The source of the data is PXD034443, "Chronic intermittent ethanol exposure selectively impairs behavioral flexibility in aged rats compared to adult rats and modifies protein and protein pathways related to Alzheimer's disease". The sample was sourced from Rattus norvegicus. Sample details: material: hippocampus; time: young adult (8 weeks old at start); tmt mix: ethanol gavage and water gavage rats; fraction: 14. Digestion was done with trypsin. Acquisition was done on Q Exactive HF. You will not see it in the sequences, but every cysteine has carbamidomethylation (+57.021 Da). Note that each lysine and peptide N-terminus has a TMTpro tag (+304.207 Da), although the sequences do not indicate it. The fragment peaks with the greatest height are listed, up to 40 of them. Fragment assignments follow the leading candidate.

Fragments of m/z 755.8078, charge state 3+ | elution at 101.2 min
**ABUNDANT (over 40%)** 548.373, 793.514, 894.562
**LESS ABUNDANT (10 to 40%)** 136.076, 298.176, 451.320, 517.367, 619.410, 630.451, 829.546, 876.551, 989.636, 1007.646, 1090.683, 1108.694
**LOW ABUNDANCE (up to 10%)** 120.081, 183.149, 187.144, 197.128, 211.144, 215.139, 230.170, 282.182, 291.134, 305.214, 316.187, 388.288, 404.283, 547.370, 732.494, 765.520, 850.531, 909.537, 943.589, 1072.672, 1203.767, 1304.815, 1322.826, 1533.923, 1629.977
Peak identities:
ion	m/z
y1 +K	451.320
y2 +P	548.373
y3 +A	619.410
y4 +L	732.494
y5 +P	829.546
y6 +N	943.589
b1 +V	404.283
b2 +I	517.367
b3 +L	630.451
b4 +Y	793.514
b5 +T	894.562
b6 +I	1007.646
b7 +T	1108.694
b9 +LT	1322.826
b11 +NP	1533.923
b5-H2O	876.551
b6-H2O	989.636
b7-H2O	1090.683
b8-H2O	1203.767
b9-H2O	1304.815
b12-NH3	1629.977
a4	765.520
int. PL-CO	183.149
int. TI-CO	187.144
int. TI-H2O	197.128
int. PL	211.144
int. TI	215.139
int. PLA	282.182
int. TIT-H2O	298.176
int. TIT	316.187
immonium Y	136.076
intact tag	305.214
Match: VILYTITLTNPLAPK - 0.99
PTMs: only the fixed ones; Error: +0.5 ppm; Stretches of unproven order: L8-T9